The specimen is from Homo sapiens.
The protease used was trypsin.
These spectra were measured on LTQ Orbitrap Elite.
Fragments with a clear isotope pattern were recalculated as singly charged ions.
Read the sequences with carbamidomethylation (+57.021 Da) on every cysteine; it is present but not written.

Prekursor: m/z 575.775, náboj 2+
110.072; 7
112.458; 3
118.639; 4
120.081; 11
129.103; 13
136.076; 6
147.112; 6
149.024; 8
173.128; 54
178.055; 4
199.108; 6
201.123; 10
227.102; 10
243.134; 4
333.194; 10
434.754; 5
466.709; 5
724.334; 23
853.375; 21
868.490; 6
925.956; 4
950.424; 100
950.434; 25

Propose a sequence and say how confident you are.
SIPEFDEWK, probability 99%

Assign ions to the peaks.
[(120.08, "immonium F"), (129.10, "y(1)-H2O"), (147.11, "y(1)"), (173.13, "a(2)"), (199.11, "int. PE-CO"), (201.12, "b(2)"), (227.10, "int. PE"), (333.19, "y(2)"), (466.71, "y(7)-H2O++"), (724.33, "y(5)"), (853.38, "y(6)"), (950.42, "y(7)")]